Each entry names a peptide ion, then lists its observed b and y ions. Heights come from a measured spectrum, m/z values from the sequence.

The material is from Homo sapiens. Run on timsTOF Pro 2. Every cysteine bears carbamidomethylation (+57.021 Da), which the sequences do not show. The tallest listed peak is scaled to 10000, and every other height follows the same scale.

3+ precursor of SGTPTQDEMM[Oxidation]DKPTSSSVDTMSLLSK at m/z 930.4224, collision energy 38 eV
- 347.229 (3137) y3
- 572.267 (10000) b6
- 726.866 (9683) y14++
- 779.433 (8457) y7
- 790.914 (6597) y15++
- 816.337 (5215) b8
- 894.460 (6118) y8
- 898.869 (7446) b17++
- 921.945 (6860) y17++
- 993.529 (4097) y9
- 1080.561 (532) y10
- 1094.413 (3564) b10
- 1224.053 (3777) y22++
- 1272.579 (7925) y23++

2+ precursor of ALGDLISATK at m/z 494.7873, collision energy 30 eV
- 248.160 (2172) y2
- 406.230 (4922) y4
- 470.261 (719) b5
- 519.314 (3594) y5
- 583.345 (1282) b6
- 632.398 (1234) y6
- 747.425 (2063) y7
- 804.446 (10000) y8
- 917.530 (1047) y9

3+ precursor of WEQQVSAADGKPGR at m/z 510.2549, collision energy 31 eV
- 329.193 (4736) y3
- 350.690 (3333) y7++
- 386.209 (5176) y8++
- 457.288 (5088) y4
- 514.310 (10000) y5
- 572.246 (7808) b4
- 629.337 (9209) y6
- 700.374 (3115) y7
- 771.411 (4211) y8
- 858.443 (8770) y9
- 957.511 (6533) y10

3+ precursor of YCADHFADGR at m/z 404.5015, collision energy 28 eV
- 232.140 (10000) y2
- 347.167 (5596) y3
- 409.183 (2949) y7++
- 418.204 (3794) y4
- 510.165 (2338) b4
- 524.717 (5366) y9++
- 565.273 (6206) y5
- 817.359 (2798) y7

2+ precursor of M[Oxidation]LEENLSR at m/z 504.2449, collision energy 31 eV
- 261.127 (6299) b2
- 262.151 (4202) y2
- 390.169 (4670) b3
- 489.278 (7808) y4
- 519.212 (4358) b4
- 618.321 (10000) y5
- 747.363 (6270) y6
- 833.371 (313) b7
- 860.447 (2634) y7

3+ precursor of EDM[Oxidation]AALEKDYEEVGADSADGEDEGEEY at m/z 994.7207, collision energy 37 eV
- 311.124 (10000) y2
- 392.112 (7461) b3
- 647.271 (6475) b6
- 656.274 (6372) b11++
- 720.795 (8911) b12++
- 741.257 (4714) y6
- 776.313 (8340) b7
- 798.840 (7617) b14++
- 834.359 (5337) b15++
- 927.321 (3162) y8
- 935.388 (4456) b17++
- 1182.498 (5132) b10
- 1200.417 (3628) y11
- 1336.519 (4041) b25++
- 1401.041 (5752) b26++

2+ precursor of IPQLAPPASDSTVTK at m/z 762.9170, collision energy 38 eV
- 339.203 (4514) b3
- 452.287 (3508) b4
- 523.324 (10000) b5
- 535.309 (1747) y5
- 620.377 (2900) b6
- 650.336 (890) y6
- 737.368 (2174) y7
- 808.405 (3147) y8
- 905.457 (2849) y9
- 990.525 (1582) b10
- 1002.510 (3691) y10
- 1073.547 (4004) y11
- 1186.631 (1780) y12
- 1277.674 (1615) b13
- 1314.690 (758) y13

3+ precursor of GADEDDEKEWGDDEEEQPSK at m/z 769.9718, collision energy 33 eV
- 331.198 (4250) y3
- 488.162 (2917) b5
- 588.299 (3501) y5
- 616.739 (9458) b11++
- 660.273 (5581) y11++
- 717.341 (917) y6
- 796.287 (6294) b14++
- 846.384 (5210) y7
- 860.327 (5332) b8
- 860.808 (10000) b15++
- 910.876 (5835) y15++
- 961.411 (4250) y8
- 968.390 (2417) y16++
- 1133.459 (1833) y10
- 1175.449 (3792) b10